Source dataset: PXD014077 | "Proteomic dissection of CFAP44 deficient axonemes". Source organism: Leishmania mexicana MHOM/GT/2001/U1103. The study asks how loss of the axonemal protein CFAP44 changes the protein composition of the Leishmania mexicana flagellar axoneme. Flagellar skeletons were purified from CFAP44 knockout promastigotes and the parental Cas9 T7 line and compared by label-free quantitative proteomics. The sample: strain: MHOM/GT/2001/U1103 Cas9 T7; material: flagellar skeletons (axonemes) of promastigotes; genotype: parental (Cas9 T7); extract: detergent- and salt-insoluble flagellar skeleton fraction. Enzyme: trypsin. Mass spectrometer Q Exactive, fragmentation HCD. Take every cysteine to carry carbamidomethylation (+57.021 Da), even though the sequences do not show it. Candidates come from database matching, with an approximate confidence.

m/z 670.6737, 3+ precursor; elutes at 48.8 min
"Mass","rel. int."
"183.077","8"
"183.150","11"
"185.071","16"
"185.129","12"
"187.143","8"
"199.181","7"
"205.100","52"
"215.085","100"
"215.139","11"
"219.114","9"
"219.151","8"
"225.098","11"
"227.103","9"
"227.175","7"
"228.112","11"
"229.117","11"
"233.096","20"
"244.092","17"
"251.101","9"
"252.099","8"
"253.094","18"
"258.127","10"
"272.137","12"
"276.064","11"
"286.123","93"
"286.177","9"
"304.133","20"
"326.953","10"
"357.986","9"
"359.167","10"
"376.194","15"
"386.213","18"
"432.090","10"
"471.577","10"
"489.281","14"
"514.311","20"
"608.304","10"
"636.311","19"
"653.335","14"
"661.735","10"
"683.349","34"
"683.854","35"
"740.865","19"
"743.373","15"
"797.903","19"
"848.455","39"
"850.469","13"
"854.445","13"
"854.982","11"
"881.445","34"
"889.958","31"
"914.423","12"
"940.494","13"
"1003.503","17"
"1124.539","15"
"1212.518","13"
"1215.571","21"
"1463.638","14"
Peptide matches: {"MTALLDAQRETQYLSNR": 0.90}
Molecular formula: C84H140N26O29S
Monoisotopic mass: 2009.0000 Da
Mass error: -0.4 ppm
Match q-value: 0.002
Precursor neutral mass: 2008.999 Da
Residues whose order the peaks leave open: M1-T2, A7-E10, T11-Y13, S15-R17
Marked peaks: AL internal = 185.129 | LL-CO internal = 199.181 | a2 = 205.100 | b2-H2O = 215.085 | LL internal = 227.175 | LD internal = 229.117 | b2 = 233.096 | y2-NH3 = 272.137 | b3-H2O = 286.123 | TAL internal = 286.177 | b3 = 304.133 | y3-NH3 = 359.167 | y3 = 376.194 | y4 = 489.281 | y11(2+) = 683.349 | y11(2+) 13C = 683.854 | y12(2+) = 740.865 | y7 = 881.445